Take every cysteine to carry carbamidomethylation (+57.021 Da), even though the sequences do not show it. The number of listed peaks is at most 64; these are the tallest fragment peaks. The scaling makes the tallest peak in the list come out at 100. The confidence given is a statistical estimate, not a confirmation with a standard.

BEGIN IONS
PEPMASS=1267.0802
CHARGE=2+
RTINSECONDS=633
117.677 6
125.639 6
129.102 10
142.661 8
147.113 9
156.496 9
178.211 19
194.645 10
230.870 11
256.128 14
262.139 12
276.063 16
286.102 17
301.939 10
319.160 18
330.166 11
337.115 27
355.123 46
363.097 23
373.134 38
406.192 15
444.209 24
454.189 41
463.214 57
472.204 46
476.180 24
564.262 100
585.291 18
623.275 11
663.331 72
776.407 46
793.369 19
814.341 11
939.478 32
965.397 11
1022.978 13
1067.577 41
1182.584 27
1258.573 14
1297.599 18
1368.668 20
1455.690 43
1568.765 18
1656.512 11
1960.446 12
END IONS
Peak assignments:
ion	m/z
y1-H2O	129.102
y1	147.113
y2	262.139
internal-CD	276.063
b3-H2O	286.102
y3	319.160
internal-SCD	363.097
b4-H2O	373.134
y4	406.192
y5	463.214
b5-H2O	472.204
internal-LSCD	476.180
y6	564.262
b6-H2O	585.291
y7	663.331
y8	776.407
y9	939.478
b9	965.397
y10	1067.577
y11	1182.584
precursor-NH3^2	1258.573
y13	1368.668
y14	1455.690
y15	1568.765
Best candidate: ESSSVLSCDISADDKYIVTGSGDK, very strong
Elemental formula: C104H169N27O44S
Precursor mass error: -3.1 ppm
Share of listed intensity explained: 68%
Cleavages seen: 14 of 23
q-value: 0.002
Order not shown by the fragments: E1-D9, A12-D13

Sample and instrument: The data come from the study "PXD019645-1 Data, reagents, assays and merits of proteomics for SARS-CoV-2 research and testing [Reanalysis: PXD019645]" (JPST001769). The data also served to build spectral libraries for DIA and PRM assays of SARS-CoV-2 proteins. The sample was digested using trypsin. Instrument | Orbitrap Fusion Lumos.